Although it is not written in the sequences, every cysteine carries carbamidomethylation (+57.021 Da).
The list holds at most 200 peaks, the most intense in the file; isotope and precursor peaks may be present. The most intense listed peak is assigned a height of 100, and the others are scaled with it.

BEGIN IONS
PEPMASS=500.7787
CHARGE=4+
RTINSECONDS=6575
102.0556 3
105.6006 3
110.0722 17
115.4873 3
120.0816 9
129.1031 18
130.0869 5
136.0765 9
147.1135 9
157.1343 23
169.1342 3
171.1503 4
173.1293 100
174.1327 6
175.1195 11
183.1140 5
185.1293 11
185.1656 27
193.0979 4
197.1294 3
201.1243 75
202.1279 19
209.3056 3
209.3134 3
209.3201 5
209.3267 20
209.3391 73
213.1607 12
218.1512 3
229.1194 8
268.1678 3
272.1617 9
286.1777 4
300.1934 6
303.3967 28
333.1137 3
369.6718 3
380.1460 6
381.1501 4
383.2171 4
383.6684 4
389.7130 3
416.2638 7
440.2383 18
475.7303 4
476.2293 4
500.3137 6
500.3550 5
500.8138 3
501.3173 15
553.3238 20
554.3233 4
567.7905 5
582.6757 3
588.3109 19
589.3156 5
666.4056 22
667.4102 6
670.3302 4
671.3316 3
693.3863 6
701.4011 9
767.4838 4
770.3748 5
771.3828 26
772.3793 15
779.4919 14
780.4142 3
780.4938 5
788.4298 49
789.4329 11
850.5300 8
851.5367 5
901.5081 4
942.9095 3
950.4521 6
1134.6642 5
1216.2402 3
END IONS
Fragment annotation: y1 at 175.1195, y3 at 383.2171, y4 at 440.2383, y5 at 553.3238, y6 at 666.4056, y7 at 779.4919, y8 at 850.5300, y10 at 1134.6642, y12 2+ at 693.3863, b2 at 201.1243, b3 at 272.1617, b2-H2O at 183.1140, a2 at 173.1293, int. LA-CO at 157.1343, int. LA at 185.1293, int. ALT-H2O at 268.1678, int. ALT at 286.1777, imm E at 102.0556, imm H at 110.0722, imm F at 120.0816, a2 iso1 at 174.1327, b2 iso1 at 202.1279, y5 iso1 at 554.3233, y6 iso1 at 667.4102, y7 iso1 at 780.4938, y8 iso1 at 851.5367
Proposed peptide: SLALTEHNFHALLLGHAR [0.99]
Monoisotopic mass: 1999.0752 Da
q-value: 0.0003
Order taken from the database: S1-L2, L4-E6, H7-N8, F9-H10, H16-A17

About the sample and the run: Taxonomy: Drosophila melanogaster. The study maps mitochondrial protein methylation in Drosophila larvae using stable isotope labelling of amino acids in flies (methyl-SILAF) on holidic food. These runs appear to test whether folate species contribute methyl groups to proteins: larvae were fed heavy-labelled serine and total lysates were compared with a background run. Proteins were digested with trypsin. Fragmentation method: HCD.